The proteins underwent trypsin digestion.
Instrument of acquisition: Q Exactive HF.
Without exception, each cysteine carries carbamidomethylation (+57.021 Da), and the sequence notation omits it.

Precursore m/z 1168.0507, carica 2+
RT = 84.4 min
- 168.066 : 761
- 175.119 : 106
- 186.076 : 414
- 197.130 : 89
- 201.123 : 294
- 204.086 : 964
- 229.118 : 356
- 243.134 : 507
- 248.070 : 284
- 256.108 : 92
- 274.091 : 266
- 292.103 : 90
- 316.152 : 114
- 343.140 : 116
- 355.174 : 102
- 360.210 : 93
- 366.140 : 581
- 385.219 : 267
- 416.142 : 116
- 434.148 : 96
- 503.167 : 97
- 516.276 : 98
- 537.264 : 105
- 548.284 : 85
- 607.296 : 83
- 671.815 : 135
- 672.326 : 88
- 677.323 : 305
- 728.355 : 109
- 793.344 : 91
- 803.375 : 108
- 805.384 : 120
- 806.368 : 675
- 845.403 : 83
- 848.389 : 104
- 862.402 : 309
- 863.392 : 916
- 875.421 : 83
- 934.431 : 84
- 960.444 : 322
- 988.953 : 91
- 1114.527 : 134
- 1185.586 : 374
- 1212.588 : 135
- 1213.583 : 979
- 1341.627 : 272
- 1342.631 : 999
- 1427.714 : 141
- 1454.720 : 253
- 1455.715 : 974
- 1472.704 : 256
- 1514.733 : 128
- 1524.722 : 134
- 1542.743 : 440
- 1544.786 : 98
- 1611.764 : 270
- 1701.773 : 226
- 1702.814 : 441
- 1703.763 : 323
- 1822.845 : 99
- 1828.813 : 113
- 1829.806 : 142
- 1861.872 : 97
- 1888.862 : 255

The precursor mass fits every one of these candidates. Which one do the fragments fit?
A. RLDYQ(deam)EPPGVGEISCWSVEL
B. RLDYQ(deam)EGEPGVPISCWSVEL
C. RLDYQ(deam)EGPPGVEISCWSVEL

The peptide is RLDYQ(deam)EGPPGVEISCWSVEL (C). Tally of matched b and y ions: 14 for A, 14 for B and 18 for C.

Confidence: near certain
Annotated peaks:
201.123	internal IS
229.118	internal LD
243.134	y(2)-18
248.070	internal SC
316.152	internal SVE
360.210	y(3)
385.219	b(3)
416.142	internal SCW-18
434.148	internal SCW
548.284	b(4)
607.296	b(11)(2+)
671.815	b(12)(2+)
677.323	b(5)
728.355	b(13)(2+)
793.344	y(6)
806.368	b(6)
863.392	b(7)
960.444	b(8)
1114.527	b(10)
1185.586	a(11)
1213.583	b(11)
1342.631	b(12)
1427.714	a(13)
1454.720	y(13)-18
1455.715	b(13)
1472.704	y(13)
1524.722	b(14)-18
1542.743	b(14)
1888.862	b(16)